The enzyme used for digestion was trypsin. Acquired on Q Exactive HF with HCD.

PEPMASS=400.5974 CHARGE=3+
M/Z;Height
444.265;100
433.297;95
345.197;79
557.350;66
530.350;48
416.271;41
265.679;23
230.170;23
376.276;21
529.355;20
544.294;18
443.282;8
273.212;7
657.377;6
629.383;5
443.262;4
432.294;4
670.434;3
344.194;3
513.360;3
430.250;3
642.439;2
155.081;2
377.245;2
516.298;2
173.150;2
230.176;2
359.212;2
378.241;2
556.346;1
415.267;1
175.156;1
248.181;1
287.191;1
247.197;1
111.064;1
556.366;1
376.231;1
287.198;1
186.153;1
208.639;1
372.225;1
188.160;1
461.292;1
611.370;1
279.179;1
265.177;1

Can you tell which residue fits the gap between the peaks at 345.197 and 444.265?
Difference 99.068, in line with valine (V) (residue mass 99.068).

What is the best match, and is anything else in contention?
(tmt)-DVLIPGK(tmt) [confident, 99%]

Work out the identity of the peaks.
b2 at 444.265 | y2 at 433.297 | b1 at 345.197 | b3 at 557.350 | y3 at 530.350 | a2 at 416.271 | y3²⁺ at 265.679 | cleaved tag at 230.170 | y1 at 376.276 | a3 at 529.355 | b4 at 670.434 | a4 at 642.439 | internal PG at 155.081 | y2-NH3²⁺ at 208.639

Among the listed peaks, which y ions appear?
y1, y2 and y3.

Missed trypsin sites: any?
No missed sites.

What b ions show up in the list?
b1, b2, b3 and b4.